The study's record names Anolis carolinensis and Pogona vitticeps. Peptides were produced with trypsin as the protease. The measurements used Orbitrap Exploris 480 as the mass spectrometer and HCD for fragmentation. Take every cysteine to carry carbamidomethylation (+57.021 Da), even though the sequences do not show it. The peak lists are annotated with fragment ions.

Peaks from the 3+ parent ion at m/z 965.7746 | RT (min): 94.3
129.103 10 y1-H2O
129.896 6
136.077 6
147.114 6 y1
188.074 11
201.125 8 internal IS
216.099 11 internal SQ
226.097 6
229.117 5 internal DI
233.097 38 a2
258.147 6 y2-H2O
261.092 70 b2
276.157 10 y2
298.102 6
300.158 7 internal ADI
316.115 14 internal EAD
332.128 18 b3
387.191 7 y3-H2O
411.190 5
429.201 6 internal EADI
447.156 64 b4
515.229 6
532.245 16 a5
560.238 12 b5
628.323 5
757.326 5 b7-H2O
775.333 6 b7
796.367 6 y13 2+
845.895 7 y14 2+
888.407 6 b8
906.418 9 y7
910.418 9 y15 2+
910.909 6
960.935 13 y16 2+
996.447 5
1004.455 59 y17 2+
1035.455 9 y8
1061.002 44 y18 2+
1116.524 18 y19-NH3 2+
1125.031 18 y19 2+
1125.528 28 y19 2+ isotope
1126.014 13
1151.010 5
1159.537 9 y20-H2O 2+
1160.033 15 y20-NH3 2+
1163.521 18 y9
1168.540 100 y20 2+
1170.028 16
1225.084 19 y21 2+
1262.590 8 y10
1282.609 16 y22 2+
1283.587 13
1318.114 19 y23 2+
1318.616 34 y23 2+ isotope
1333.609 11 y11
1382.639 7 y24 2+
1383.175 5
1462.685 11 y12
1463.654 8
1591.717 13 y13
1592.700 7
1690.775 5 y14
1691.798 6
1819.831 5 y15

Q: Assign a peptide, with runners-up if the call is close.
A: MEADISQLSTEVEEAVQECRNAEEK - very high, 99%